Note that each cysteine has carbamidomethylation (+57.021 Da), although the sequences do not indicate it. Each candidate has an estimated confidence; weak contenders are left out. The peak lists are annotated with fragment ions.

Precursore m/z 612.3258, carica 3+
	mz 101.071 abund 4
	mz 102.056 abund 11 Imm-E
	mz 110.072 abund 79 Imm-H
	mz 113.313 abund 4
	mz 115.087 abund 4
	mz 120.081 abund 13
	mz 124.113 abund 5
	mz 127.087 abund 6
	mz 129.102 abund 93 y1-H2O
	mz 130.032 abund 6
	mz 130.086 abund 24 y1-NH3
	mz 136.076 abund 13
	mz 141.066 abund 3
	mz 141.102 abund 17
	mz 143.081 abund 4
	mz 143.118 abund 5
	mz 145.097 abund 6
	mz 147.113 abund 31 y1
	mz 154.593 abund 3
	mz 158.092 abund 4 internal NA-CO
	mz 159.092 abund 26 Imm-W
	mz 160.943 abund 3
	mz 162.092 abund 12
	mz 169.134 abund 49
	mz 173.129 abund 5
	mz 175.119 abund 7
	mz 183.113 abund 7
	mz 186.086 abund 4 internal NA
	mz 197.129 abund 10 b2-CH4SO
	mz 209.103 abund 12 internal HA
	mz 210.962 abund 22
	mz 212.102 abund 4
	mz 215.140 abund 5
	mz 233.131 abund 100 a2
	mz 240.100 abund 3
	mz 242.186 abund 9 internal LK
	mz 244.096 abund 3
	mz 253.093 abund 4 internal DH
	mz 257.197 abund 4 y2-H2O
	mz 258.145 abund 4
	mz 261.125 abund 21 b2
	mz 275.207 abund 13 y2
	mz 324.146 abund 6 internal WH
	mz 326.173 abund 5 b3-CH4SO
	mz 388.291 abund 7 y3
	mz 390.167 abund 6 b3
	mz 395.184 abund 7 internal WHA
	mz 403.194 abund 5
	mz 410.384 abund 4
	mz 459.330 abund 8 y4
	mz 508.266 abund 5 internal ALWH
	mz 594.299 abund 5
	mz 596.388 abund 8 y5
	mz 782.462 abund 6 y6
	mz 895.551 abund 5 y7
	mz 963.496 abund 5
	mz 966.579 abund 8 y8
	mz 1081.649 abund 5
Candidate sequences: {"M(+15.99)IELDHNALWHALKK": 0.99}
Chemical formula: C83H131N23O22S; Precursor error: -0.2 ppm; Bonds covered: 10 of 14; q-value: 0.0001; Organism: Cupriavidus necator; Observed mass: 1833.956 Da

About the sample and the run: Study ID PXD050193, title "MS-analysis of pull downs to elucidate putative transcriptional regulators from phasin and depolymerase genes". The sample was sourced from Cupriavidus necator H16. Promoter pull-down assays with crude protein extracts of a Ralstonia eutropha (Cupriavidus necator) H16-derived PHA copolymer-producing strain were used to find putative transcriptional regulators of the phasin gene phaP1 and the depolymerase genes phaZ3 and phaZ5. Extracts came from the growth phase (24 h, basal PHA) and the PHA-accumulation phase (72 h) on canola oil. Sample conditions: strain: Re2058/pCB113 (derived from H16); material: promoter pull-down eluate from crude protein extract; medium: mineral salts medium with canola oil and urea; treatment: promoter DNA pull-down. The enzyme used for digestion was trypsin. Which instrument? Q Exactive HF. Fragment peaks have been charge-reduced to 1+ wherever their charge could be determined.